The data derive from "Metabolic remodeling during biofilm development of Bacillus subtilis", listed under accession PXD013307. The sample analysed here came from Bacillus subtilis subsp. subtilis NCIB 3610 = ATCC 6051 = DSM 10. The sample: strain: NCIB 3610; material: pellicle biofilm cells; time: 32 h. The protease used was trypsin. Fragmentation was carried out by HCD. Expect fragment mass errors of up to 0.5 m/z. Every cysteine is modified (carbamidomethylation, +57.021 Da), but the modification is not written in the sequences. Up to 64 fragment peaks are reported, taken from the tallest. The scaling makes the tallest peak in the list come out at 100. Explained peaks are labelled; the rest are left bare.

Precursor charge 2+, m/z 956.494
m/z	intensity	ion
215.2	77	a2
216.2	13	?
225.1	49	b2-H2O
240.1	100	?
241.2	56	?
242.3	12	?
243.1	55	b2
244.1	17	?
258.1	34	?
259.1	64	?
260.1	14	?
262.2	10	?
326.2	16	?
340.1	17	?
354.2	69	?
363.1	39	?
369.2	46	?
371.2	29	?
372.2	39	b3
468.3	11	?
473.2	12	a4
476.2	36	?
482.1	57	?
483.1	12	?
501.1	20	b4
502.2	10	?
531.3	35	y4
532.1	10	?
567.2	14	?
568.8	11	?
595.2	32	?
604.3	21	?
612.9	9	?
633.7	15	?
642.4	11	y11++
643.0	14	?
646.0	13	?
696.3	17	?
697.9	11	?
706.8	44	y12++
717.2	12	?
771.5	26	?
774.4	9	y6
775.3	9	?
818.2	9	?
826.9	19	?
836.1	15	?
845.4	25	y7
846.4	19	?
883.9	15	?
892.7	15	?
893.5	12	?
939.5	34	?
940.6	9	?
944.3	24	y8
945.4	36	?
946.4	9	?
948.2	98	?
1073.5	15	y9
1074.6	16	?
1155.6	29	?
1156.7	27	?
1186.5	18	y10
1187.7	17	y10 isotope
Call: EIEEKPLEVAQDRNNK - near certain, 99%
Calculated mass: 1910.9698 Da | Protein match: Uncharacterized protein YuaE (yuaE, O32078) | Position in protein: 63-78 | Organism: Bacillus subtilis | Precursor neutral mass: 1910.973 Da